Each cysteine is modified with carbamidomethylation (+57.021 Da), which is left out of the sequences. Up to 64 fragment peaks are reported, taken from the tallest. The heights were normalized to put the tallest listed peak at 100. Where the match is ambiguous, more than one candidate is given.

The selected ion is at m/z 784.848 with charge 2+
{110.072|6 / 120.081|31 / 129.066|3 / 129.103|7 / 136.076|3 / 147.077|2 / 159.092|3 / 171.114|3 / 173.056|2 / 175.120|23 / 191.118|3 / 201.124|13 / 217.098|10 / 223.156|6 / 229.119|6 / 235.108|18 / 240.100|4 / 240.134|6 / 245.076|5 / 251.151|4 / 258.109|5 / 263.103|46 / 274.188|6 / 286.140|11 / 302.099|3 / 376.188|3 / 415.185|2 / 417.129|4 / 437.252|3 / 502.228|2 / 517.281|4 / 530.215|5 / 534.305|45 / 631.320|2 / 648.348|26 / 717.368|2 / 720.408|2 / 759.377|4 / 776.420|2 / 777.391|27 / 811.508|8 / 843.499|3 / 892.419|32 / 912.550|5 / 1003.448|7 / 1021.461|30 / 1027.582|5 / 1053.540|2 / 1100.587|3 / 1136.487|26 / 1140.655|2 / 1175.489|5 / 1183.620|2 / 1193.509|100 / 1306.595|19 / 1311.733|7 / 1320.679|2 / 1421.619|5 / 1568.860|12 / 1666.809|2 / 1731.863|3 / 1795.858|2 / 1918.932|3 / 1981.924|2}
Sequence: FDIGDEDENPYVR
Est. probability: 0.99
Modifications: none; Intensity explained: 80%; Cleavages seen: 12 of 12; Order not shown by the fragments: none
Assignments: imm(F) 120.081, imm(Y) 136.076, internal IG 171.114, internal GD 173.056, y1 175.120, internal DI-CO 201.124, internal DI 229.119, a2 235.108, internal DE 245.076, b2 263.103, y2 274.188, internal DIG 286.140, internal GDE 302.099, b3 376.188, internal IGDE 415.185, internal GDED 417.129, y3 437.252, y8-H2O²⁺ 502.228, y4-NH3 517.281, y4 534.305, y5-NH3 631.320, y5 648.348, y6-H2O 759.377, y6 777.391, y7 892.419, y8-H2O 1003.448, y8 1021.461, y9 1136.487, y10-H2O 1175.489, y10 1193.509, y11 1306.595, y12 1421.619

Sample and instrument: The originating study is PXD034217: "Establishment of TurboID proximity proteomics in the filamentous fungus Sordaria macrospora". Origin (species): Sordaria macrospora. Conditions of this sample: material: mycelium; medium: Sordaria Westergaard's medium with 50 nM biotin and 40 mg/L arginine; time: 4 days growth; treatment: biotin boost 10 µM, 30 min; extract: biotin affinity purification (Strep-Tactin). The enzyme used for digestion was trypsin. Instrument for these spectra: Q Exactive HF. Processing: isotope clusters collapsed and converted to charge 1; other peaks left as measured.